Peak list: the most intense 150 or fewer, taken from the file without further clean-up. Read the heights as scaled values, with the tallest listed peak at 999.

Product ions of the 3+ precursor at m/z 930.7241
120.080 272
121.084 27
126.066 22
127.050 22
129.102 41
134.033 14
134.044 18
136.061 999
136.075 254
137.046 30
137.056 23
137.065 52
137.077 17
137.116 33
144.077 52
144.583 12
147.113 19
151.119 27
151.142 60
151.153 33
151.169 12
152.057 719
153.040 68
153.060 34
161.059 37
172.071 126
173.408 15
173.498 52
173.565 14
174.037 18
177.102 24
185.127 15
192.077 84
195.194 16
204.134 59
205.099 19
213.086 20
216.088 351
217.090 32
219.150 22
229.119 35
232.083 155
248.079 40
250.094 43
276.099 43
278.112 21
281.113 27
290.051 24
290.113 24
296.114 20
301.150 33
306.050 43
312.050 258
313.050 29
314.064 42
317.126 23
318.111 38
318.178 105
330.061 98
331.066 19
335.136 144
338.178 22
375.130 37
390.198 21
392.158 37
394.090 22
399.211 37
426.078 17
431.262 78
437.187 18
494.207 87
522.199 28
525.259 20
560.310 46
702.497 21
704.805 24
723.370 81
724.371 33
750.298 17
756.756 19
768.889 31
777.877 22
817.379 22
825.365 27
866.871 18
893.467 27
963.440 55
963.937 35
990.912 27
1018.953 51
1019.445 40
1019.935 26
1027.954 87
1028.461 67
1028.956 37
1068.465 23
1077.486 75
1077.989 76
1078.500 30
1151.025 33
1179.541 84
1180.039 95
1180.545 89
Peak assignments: 147.113 y1 +K; 204.134 y2 +G; 318.178 y3 +N; 431.262 y4 +L; 560.310 y5 +E; 723.370 y6 +Y; 893.467 y8 +AV; 172.071 b2 +NG; 335.136 b3 +Y; 392.158 b4 +G; 129.102 y1-H2O; 301.150 y3-NH3; 963.440 y17-H3PO4(2+); 1027.954 y18-H3PO4(2+); 1077.486 y19-H3PO4(2+); 1151.025 y20-H3PO4(2+); 1179.541 y21-H3PO4(2+); 317.126 b3-H2O; 318.111 b3-NH3; 375.130 b4-NH3; 522.199 b5-NH3; 144.077 a2; 278.112 int GYG; 120.080 imm. F; 136.075 imm. Y; 121.084 imm. F+i; 724.371 y6+i; 963.937 y17-H3PO4(2+)+i; 1028.461 y18-H3PO4(2+)+i; 1028.956 y18-H3PO4(2+)+2i; 1077.989 y19-H3PO4(2+)+i; 1078.500 y19-H3PO4(2+)+2i; 1180.039 y21-H3PO4(2+)+i; 1180.545 y21-H3PO4(2+)+2i
Proposed peptides:
#1 NGYGFVEFEDS(ph)RDADDAVYELNGK, 99%
Backbone bonds with an ion: 10 of 23 | Protein match: Serine/arginine-rich splicing factor 6 (SRSF6, Q13247) | Position in protein: 35-58

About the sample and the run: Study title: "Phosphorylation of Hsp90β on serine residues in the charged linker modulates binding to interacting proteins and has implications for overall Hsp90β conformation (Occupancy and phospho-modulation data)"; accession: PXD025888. Taxonomy: Homo sapiens. Analysis was carried out on Orbitrap Fusion.